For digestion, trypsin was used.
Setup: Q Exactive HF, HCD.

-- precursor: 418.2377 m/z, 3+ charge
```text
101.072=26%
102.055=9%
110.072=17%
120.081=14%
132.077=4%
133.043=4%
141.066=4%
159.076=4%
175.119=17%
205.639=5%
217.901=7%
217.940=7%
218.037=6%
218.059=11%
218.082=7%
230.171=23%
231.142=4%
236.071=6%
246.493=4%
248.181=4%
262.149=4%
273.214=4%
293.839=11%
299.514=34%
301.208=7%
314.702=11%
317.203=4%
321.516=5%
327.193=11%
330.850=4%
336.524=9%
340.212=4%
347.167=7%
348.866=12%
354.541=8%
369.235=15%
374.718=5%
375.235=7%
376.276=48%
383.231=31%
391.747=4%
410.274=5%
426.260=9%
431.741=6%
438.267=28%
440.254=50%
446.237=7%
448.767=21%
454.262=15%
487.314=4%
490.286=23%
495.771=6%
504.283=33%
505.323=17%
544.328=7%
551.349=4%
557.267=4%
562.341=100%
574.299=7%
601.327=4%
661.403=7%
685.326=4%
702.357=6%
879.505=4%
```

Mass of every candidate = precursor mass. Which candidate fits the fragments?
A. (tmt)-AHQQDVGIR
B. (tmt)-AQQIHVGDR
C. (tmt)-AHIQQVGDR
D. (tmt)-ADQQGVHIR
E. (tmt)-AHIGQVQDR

C, namely (tmt)-AHIQQVGDR.

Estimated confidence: near certain, 99%
Assigned peaks:
175.119	y1
347.167	y3
446.237	y4
574.299	y5
702.357	y6
301.208	b1
438.267	b2
551.349	b3
340.212	b4²⁺
557.267	y5-NH3
685.326	y6-NH3
661.403	b4-H2O
273.214	a1
410.274	a2
101.072	immonium Q
110.072	immonium H
230.171	tag ion